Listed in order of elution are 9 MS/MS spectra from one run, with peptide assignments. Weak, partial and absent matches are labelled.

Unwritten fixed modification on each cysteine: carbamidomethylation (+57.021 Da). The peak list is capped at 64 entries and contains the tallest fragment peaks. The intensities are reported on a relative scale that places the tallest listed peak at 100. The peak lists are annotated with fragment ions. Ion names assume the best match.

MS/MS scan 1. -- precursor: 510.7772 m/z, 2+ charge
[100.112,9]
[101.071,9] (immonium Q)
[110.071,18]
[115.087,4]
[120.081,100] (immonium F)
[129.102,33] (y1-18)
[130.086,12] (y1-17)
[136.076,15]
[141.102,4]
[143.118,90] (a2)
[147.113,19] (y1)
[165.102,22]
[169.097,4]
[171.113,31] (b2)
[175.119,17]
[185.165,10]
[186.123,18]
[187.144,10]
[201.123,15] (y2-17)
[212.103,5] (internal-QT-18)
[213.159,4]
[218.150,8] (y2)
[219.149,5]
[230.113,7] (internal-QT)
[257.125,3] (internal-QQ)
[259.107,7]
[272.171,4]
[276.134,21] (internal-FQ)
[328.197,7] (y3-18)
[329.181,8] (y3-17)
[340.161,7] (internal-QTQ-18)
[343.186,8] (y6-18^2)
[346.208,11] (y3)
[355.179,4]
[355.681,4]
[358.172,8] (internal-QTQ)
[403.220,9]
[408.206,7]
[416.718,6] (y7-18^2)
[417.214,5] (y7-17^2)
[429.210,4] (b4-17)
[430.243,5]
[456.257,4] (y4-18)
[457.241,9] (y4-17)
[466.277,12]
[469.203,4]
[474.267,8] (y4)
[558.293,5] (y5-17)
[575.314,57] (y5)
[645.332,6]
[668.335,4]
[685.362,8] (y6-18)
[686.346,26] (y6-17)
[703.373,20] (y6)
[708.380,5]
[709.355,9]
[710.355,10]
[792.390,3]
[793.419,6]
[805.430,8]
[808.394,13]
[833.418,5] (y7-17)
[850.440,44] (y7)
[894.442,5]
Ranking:
1) AVFQTQQAK [confident, 99%]
Theoretical neutral mass: 1019.5400 Da
From protein: Mitochondrial import receptor subunit TOM40B (TOMM40L, Q969M1)
Order not shown by the fragments: A1-V2

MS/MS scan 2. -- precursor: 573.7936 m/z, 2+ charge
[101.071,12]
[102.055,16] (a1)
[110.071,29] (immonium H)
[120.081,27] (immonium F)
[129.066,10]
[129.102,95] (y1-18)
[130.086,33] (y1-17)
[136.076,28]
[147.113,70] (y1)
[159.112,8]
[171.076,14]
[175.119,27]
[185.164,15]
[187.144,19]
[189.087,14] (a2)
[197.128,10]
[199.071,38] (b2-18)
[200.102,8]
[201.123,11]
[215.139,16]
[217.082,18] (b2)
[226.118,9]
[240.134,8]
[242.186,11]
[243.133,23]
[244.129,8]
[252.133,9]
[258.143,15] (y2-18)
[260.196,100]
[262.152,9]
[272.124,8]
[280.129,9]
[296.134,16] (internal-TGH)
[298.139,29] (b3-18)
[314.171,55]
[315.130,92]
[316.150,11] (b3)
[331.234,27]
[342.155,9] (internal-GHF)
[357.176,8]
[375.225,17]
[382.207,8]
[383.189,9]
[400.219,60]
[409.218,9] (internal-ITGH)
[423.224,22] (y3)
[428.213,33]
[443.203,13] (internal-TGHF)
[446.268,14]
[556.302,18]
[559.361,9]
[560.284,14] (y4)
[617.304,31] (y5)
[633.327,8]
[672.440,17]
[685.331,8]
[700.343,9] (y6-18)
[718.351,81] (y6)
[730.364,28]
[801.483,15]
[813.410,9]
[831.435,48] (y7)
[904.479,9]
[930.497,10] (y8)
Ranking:
1) ESVITGHFEK [confident, 99%]
Theoretical neutral mass: 1145.5717 Da
From protein: Serine/threonine-protein kinase LMTK2 (LMTK2, Q8IWU2)
Order not shown by the fragments: E1-S2, F8-E9

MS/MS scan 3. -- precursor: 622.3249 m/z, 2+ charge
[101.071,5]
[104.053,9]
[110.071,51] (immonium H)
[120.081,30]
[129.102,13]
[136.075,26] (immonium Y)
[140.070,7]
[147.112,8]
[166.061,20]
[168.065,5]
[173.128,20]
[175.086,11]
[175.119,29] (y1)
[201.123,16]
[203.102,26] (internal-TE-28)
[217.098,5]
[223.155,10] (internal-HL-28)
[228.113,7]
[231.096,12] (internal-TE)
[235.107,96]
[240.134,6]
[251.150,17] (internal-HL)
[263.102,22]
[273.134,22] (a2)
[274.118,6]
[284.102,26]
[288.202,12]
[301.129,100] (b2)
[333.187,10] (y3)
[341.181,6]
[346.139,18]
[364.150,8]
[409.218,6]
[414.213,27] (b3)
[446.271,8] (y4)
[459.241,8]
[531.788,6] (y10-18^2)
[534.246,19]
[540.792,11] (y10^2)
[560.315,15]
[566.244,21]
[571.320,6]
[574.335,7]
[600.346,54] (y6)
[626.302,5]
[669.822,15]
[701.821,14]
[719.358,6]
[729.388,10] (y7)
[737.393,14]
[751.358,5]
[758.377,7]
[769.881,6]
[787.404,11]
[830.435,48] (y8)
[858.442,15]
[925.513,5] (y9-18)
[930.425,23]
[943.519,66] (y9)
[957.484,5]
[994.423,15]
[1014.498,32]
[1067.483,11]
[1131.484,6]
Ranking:
1) YHLTEPGLASR [confident, 99%]
Theoretical neutral mass: 1242.6357 Da
From protein: Sphingomyelin phosphodiesterase 4 (SMPD4, Q9NXE4)
Order not shown by the fragments: P6-G7, A9-S10

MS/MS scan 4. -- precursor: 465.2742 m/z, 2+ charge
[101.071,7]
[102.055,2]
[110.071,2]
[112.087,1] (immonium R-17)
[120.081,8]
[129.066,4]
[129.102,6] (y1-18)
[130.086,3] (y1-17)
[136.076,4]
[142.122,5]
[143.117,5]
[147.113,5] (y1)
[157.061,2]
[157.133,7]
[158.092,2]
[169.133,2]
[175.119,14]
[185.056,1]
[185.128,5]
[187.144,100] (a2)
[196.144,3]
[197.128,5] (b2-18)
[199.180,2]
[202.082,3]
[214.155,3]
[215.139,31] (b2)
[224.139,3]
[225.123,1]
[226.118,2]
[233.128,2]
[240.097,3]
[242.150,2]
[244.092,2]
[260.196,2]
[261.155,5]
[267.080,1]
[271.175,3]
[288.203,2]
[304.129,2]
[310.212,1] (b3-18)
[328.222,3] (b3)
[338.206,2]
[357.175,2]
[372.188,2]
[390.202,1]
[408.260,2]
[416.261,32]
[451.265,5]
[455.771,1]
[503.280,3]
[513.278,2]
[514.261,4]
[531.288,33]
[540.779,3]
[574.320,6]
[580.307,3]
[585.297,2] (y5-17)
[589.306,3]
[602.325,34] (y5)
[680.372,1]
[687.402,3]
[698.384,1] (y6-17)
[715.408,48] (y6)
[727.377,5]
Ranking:
1) TLLRPSDK [leaning, 70%]

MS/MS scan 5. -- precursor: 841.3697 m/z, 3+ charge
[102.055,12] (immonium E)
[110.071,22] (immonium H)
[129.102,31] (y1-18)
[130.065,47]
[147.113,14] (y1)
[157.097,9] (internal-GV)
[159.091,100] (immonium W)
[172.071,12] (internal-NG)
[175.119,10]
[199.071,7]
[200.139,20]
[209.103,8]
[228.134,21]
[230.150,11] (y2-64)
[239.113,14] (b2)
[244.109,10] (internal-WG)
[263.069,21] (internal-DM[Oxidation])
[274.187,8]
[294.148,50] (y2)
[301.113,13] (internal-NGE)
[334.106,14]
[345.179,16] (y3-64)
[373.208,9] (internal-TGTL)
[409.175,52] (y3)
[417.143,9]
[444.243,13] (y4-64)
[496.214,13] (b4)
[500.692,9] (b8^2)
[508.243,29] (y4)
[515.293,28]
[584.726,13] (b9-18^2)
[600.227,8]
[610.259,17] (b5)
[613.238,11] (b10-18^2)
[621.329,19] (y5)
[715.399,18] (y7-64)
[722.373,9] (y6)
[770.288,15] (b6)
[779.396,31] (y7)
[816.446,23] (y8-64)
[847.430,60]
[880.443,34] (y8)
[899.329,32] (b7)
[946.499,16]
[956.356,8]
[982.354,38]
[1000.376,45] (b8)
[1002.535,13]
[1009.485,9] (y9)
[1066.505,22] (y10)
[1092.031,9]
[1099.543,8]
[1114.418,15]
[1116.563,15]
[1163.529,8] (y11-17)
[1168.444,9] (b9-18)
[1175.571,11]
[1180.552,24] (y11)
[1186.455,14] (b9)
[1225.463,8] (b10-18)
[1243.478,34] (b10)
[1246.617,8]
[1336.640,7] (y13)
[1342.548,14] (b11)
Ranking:
1) HTQENCETWGVNGETGTLVDM[Oxidation]K [confident, 99%]
Theoretical neutral mass: 2521.0850 Da
From protein: T-complex protein 1 subunit gamma (CCT3, P49368)
Order not shown by the fragments: H1-T2, Q3-E4

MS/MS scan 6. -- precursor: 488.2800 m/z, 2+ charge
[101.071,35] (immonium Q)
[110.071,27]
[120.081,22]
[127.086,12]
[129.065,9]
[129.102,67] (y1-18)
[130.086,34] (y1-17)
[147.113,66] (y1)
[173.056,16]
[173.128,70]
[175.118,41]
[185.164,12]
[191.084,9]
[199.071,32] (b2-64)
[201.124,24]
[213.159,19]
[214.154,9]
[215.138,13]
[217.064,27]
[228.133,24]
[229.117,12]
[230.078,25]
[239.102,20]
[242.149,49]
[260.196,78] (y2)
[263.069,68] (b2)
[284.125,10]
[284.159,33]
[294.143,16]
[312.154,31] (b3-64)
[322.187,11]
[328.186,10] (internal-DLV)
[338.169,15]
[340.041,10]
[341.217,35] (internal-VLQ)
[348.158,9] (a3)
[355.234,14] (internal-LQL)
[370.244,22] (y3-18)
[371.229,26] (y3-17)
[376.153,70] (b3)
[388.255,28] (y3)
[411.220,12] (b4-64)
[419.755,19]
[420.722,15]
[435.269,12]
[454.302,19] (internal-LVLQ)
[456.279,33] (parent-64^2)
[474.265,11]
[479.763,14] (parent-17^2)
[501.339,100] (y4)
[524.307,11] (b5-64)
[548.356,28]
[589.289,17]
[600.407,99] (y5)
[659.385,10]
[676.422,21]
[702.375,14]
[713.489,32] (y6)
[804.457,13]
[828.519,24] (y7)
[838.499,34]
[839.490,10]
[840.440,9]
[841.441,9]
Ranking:
1) M[Oxidation]DLVLQLK [confident, 99%]
Theoretical neutral mass: 974.5471 Da
Order not shown by the fragments: none

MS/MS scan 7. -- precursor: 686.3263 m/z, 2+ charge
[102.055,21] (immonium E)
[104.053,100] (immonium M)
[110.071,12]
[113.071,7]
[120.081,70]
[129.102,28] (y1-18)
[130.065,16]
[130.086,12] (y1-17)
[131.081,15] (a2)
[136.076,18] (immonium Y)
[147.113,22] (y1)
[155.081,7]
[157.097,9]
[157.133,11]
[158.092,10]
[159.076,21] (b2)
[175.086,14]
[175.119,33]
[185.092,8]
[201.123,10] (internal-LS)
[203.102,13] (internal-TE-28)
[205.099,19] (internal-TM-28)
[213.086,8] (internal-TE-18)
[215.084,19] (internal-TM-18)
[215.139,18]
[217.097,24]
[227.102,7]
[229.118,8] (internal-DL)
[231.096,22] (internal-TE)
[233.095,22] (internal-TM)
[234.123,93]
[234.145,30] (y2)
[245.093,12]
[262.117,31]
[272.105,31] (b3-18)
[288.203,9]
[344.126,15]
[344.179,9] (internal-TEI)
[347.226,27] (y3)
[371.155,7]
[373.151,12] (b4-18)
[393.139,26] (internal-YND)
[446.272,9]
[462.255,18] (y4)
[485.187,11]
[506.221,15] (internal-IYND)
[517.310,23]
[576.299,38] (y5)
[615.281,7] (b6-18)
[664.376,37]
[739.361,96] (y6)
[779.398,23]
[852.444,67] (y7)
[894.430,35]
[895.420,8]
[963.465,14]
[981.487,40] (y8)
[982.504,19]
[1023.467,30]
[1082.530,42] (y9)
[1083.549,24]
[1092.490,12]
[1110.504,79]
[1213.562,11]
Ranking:
1) GTMTEIYNDLSK [confident, 99%]
Theoretical neutral mass: 1370.6388 Da
From protein: MYND-type zinc finger-containing chromatin reader ZMYND8 (ZMYND8, Q9ULU4)
Order not shown by the fragments: G1-T2

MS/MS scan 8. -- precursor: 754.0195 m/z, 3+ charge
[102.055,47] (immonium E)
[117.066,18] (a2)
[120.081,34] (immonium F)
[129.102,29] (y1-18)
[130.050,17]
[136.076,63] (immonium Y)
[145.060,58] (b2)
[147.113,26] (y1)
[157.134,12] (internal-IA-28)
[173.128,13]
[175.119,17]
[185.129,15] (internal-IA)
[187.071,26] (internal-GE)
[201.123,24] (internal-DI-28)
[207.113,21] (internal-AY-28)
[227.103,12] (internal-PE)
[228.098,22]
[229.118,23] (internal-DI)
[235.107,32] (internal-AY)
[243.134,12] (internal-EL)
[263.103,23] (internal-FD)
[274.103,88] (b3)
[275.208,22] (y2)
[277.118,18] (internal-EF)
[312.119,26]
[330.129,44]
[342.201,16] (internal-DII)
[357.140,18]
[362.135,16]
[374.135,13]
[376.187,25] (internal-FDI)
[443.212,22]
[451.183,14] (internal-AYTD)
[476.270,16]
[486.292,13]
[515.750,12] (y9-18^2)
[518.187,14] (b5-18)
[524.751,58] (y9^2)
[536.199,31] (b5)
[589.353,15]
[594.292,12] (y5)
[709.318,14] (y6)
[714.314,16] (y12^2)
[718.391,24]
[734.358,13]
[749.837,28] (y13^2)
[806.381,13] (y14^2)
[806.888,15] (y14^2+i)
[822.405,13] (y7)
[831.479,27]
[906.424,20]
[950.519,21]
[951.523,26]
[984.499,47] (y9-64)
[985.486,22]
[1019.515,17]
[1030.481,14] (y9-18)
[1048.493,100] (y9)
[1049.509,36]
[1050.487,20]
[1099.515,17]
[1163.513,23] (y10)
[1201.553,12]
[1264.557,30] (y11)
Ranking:
1) SGEFDIIAYTDPELDM[Oxidation]GDKK [confident, 99%]
Theoretical neutral mass: 2259.0253 Da
From protein: Histone-lysine N-methyltransferase 2C (KMT2C, Q8NEZ4)
Order not shown by the fragments: S1-G2, F4-D5, P12-E13, M16-D18

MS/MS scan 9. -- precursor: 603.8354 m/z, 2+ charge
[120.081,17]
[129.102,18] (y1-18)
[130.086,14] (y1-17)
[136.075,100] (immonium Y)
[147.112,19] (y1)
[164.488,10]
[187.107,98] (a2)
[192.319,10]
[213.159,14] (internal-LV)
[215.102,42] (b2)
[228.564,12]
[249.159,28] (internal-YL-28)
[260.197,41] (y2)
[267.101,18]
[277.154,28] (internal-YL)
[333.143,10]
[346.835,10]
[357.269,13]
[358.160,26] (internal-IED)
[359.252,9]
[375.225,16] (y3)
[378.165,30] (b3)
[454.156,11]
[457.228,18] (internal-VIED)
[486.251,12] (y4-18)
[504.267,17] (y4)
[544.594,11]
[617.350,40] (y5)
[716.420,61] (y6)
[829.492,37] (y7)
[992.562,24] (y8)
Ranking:
1) DVYLVIEDLK [confident, 99%]
Theoretical neutral mass: 1205.6544 Da
From protein: HAUS augmin-like complex subunit 1 (HAUS1, Q96CS2)
Order not shown by the fragments: D1-V2

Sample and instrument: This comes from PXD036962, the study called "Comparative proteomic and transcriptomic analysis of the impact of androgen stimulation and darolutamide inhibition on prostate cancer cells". The sample originates from Homo sapiens. The protease used was trypsin. MS/MS on Q Exactive Plus, fragmentation by HCD.